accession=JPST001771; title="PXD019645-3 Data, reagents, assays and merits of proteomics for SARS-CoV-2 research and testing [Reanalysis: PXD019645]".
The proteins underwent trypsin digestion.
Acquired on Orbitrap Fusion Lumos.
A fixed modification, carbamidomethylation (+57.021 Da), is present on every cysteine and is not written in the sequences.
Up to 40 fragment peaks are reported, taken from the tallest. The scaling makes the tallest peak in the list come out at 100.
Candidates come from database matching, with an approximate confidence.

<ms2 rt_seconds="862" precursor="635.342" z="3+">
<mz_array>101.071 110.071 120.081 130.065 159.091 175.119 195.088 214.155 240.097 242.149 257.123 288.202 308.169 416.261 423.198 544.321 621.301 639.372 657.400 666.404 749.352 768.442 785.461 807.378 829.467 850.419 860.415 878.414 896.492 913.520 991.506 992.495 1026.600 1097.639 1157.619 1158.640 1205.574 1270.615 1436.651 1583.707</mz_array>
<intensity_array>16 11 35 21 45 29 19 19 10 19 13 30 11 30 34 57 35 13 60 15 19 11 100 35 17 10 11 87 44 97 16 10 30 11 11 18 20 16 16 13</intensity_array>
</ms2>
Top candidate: GHLDPTWALQQLQQLR
Probability correct: 0.99
PTMs: none
Formula: C85H134N26O24
Calculated mass: 1903.0064 Da
Matched intensity: 78%
Backbone bonds with an ion: 13 of 15
Residues whose order the peaks leave open: G1-H2, P5-T6
Peak labels: 101.071 (Q immonium), 110.071 (H immonium), 159.091 (W immonium), 175.119 (y1), 195.088 (b2), 214.155 (int. LQ-CO), 242.149 (int. LQ), 257.123 (int. QQ), 288.202 (y2), 308.169 (b3), 416.261 (y3), 423.198 (b4), 544.321 (y4), 621.301 (b6), 657.400 (y5), 768.442 (y6-NH3), 785.461 (y6), 807.378 (b7), 850.419 (a8), 878.414 (b8), 896.492 (y7-NH3), 913.520 (y7), 991.506 (b9), 1026.600 (y8), 1097.639 (y9)